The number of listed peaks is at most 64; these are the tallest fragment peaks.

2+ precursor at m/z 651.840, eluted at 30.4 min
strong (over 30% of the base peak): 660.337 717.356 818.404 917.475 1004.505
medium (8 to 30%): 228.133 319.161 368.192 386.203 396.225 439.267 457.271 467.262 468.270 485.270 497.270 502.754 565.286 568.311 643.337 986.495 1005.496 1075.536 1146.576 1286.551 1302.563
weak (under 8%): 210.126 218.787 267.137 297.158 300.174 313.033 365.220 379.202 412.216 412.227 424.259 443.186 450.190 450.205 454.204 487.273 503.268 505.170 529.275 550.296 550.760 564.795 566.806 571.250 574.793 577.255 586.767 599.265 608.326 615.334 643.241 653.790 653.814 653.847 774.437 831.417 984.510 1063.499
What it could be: {"GVAASVTGPLMGDK": 0.99}
Modified residues: none
Chemical formula: C55H95N15O19S
Theoretical neutral mass: 1301.6649 Da
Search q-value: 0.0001
Protein: TonB-dependent receptor (CCNA_03444, A0A0H3CDA5)
Species: Caulobacter vibrioides
Observed mass: 1301.665 Da
Order not shown by the fragments: G1-V2, P9-L10, G12-K14
Ions assigned:
* 210.126 = b3-18
* 228.133 = b3
* 319.161 = y3
* 368.192 = b5-18
* 386.203 = b5
* 450.205 = y4
* 467.262 = b6-18
* 485.270 = b6
* 502.754 = y10^2
* 568.311 = b7-18
* 643.337 = b8
* 660.337 = y6
* 717.356 = y7
* 818.404 = y8
* 917.475 = y9
* 984.510 = b11
* 986.495 = y10-18
* 1004.505 = y10
* 1075.536 = y11
* 1146.576 = y12

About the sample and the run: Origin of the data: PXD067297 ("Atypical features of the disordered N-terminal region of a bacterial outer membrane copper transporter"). The specimen is from Caulobacter vibrioides NA1000. Protein digestion was performed with trypsin. What were the spectra measured on? timsTOF Pro.